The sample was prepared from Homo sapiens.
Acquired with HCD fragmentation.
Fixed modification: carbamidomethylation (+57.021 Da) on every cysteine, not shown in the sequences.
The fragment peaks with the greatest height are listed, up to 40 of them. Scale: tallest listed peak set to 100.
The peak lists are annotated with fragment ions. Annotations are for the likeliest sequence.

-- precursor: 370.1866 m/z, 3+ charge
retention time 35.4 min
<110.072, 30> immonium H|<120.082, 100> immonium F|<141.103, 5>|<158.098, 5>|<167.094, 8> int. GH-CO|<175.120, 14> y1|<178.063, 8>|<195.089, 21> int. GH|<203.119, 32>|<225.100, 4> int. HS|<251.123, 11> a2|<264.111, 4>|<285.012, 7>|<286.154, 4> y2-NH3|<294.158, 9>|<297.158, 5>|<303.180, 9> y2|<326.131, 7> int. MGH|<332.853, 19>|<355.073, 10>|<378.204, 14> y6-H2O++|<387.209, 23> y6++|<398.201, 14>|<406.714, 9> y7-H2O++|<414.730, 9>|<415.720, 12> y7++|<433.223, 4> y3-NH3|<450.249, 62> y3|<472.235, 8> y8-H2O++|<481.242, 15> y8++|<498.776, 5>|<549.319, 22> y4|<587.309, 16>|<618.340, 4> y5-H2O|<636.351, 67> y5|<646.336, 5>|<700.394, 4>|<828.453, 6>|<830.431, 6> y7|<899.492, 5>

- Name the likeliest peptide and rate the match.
  FMGHSVFQR - confident

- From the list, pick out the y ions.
  y1, y2, y3, y4, y5, y6, y7 and y8.

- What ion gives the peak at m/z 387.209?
  The identity of the m/z 387.209 peak is y6++: the last 6 residues (HSVFQR), charge 2+.

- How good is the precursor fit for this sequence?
  The deviation from the calculated m/z of 370.1834 is +8.6 ppm.

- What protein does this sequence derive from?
  Thyrotropin-releasing hormone-degrading ectoenzyme (TRHDE, Q9UKU6), residues 585 to 593.